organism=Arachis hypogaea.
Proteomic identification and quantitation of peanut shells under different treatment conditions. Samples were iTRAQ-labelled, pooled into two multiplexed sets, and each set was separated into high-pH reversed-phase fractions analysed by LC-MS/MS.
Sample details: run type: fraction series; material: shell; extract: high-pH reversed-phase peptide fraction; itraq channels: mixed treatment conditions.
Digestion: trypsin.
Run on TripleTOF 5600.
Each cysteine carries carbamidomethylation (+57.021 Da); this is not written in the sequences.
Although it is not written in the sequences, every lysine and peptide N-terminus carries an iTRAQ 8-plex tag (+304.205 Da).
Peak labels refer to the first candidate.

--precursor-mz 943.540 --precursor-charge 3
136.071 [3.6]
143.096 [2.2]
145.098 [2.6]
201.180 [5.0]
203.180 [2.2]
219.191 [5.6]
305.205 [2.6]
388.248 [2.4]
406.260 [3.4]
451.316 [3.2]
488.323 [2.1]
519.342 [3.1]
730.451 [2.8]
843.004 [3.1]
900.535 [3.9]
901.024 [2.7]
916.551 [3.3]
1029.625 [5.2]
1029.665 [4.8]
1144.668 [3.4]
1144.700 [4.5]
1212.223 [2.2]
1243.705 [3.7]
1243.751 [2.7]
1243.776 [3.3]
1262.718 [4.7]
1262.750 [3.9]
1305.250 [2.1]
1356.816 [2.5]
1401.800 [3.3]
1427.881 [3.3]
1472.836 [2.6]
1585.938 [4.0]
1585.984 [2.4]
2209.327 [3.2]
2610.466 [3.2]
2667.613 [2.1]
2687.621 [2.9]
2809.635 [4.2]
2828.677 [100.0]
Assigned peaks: 406.260 [b1] | 488.323 [y4] | 519.342 [b2] | 730.451 [y6] | 843.004 [b10²⁺] | 900.535 [b11²⁺] | 916.551 [y8] | 1029.625 [y9] | 1144.668 [y10] | 1212.223 [y19²⁺] | 1243.705 [y11] | 1356.816 [y12] | 1401.800 [b7] | 1472.836 [b8] | 1585.938 [b9] | 2828.677 [p]
Proposed peptides: {"TITGKYEALVDISVIEILSR": "99%"}
Modifications: only the fixed ones | Matched intensity: 65% | Cleavages seen: 10 of 19 | Measured neutral mass: 2827.598 Da | Order taken from the database: T3-E7, S13-V14, I15-E16, I17-R20